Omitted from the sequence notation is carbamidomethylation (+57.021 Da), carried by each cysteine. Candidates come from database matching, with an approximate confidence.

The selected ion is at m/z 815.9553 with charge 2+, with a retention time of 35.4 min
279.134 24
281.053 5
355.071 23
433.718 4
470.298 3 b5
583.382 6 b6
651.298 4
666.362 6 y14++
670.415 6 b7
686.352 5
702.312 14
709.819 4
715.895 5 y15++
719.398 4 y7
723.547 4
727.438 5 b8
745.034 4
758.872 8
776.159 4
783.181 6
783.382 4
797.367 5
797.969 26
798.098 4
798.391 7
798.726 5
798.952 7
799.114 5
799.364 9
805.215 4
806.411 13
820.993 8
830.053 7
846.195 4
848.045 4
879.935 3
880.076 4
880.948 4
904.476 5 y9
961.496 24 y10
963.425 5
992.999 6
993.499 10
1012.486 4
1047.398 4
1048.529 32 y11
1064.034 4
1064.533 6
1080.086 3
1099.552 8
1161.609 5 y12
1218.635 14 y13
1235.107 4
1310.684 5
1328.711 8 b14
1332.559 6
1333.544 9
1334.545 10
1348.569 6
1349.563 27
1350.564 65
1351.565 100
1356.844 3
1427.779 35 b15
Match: SLVLGISGGQDSTLVGK (99%)
Mods: none | Molecular formula: C70H123N19O25 | Calculated mass: 1629.8938 Da | Precursor error: +1.4 ppm | Share of listed intensity explained: 23%

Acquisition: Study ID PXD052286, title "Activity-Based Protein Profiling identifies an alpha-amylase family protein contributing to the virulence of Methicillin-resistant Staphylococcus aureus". The sample originates from Staphylococcus aureus. Live cells labelled with biotinylated probes (2 µM) or DMSO, lysed in RIPA, streptavidin enrichment, on-bead trypsin digestion, C18 cleanup; nanoLC C18 60 min gradient, Orbitrap Exploris 480 DDA Top20; Proteome Discoverer 2.5. Conditions of this sample: strain: USA300 JE2; material: cells; medium: tryptic soy agar with 100 mM MgCl2; time: 24 h growth; extract: streptavidin enrichment of probe-labelled proteins. Proteolysis was carried out with trypsin. Fragmented using CID.